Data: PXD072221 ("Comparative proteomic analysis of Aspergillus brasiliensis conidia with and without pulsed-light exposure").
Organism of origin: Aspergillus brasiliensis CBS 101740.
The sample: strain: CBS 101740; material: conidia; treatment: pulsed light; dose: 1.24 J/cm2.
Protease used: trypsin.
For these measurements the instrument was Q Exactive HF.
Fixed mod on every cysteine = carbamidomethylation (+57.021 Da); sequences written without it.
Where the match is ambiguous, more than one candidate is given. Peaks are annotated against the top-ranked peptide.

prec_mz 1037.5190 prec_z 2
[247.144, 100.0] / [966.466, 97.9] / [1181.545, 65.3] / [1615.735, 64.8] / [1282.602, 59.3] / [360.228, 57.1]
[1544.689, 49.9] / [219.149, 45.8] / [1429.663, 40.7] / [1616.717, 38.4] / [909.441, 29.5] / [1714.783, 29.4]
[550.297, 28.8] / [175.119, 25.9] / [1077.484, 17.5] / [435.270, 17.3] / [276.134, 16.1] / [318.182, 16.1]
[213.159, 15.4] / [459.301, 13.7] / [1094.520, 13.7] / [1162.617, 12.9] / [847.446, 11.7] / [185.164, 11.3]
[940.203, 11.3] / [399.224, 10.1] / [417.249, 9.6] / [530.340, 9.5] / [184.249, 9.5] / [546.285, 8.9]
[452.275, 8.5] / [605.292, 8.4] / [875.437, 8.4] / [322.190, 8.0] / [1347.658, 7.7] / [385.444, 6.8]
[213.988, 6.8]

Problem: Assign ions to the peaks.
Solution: y(1) (175.119); y(2) (322.190); y(3) (435.270); y(4) (550.297); y(7) (909.441); y(8) (966.466); y(9) (1094.520); y(10) (1181.545); y(11) (1282.602); y(12) (1429.663); y(13) (1544.689); y(14) (1615.735); y(15) (1714.783); b(2) (247.144); b(3) (360.228); b(4) (459.301); b(5) (530.340); y(9)-NH3 (1077.484); a(2) (219.149); internal VI-CO (185.164); internal VI (213.159); internal IVAD (399.224)

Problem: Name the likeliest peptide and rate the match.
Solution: FVIVADFTSQGPFDDIFR (99%)

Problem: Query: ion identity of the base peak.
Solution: Ion: b(2). m/z: 247.144. Corresponds to the first 2 residues (FV), charge 1+.